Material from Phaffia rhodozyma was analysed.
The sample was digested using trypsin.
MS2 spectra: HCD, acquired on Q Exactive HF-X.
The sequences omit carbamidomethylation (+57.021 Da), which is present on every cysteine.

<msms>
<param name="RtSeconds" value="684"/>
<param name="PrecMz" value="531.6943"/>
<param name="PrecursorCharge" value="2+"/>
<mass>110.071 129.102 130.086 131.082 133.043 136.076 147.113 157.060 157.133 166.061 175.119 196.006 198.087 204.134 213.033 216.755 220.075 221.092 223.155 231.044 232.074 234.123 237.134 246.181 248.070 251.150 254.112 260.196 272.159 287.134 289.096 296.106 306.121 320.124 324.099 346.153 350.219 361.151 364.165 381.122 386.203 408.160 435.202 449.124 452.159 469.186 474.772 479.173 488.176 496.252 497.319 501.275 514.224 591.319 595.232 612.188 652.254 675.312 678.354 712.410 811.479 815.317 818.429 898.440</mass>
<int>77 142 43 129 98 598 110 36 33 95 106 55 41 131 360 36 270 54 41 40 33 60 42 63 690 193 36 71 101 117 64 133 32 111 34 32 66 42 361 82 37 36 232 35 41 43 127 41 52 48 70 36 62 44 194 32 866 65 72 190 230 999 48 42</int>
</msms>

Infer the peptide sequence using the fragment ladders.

Precursor (2+) at m/z 531.6943: neutral mass 1061.374 Da.

y ions read from the C-terminal end; the starting point is water plus a proton (19.018):
y1 147.113: +128.095 = K
y2 204.134: +57.021 = G
y3 364.165: +160.031 = C(+57.02)
y4 435.202: +71.037 = A
y5 595.232: +160.030 = C(+57.02)
y6 652.254: +57.022 = G
y7 815.317: +163.063 = Y
The gap from the last y ion to the whole peptide (MH+) is 247.06, which corresponds to tentatively C(+57.02) + S, order unknown

Putting the steps together: [247.06 Da]YGCACGK. This is not a full sequence.

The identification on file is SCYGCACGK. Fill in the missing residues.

- SC[+57.0215]: calculated 247.063, observed 247.06
Total: 1061.373 Da calculated, 1061.374 Da from the precursor.

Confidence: confident
Fragment matches: 147.11 is y1 +K; 204.13 is y2 +G; 364.17 is y3 +C; 435.20 is y4 +A; 595.23 is y5 +C; 652.25 is y6 +G; 815.32 is y7 +Y; 408.16 is y7^2; 488.18 is y8^2 +C; 248.07 is b2 +SC; 129.10 is y1-H2O; 130.09 is y1-NH3; 346.15 is y3-H2O; 220.08 is a2; 221.09 is internal-YG; 232.07 is internal-CA; 289.10 is internal-GCA; 296.11 is internal-CY-CO; 324.10 is internal-CY; 381.12 is internal-CYG; 449.12 is internal-GCAC; 452.16 is internal-YGCA; 133.04 is C(cam) immonium; 136.08 is Y immonium